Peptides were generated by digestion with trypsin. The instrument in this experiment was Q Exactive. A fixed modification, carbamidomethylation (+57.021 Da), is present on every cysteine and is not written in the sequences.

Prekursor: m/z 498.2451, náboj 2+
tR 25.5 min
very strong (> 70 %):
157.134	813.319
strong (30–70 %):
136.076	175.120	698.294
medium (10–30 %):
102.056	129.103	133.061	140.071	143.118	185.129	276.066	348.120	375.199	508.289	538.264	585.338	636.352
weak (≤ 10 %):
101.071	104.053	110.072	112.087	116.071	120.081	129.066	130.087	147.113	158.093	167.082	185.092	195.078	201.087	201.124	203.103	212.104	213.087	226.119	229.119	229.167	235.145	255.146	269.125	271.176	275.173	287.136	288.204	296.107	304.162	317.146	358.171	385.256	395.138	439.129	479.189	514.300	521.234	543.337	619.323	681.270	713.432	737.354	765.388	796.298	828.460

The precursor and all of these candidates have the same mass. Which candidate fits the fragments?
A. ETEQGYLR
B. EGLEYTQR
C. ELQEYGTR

A, i.e. ETEQGYLR. Matched b and y ions stand at 5 for A, 1 for B and 1 for C.

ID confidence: 0.99
Ion assignments: 175.120: y1 | 136.076: imm(Y) | 508.289: y4 | 102.056: a1 | 636.352: y5 | 619.323: y5-NH3 | 158.093: y1-NH3 | 213.087: b2-H2O | 288.204: y2 | 765.388: y6 | 112.087: imm(R-NH3) | 101.071: imm(Q) | 203.103: a2 | 271.176: y2-NH3
Probable second peptide in the scan: AIDCYAER [z=2] - 185.129: b2 | 304.162: y2 | 375.199: y3 | 538.264: y4 | 698.294: y5 | 813.319: y6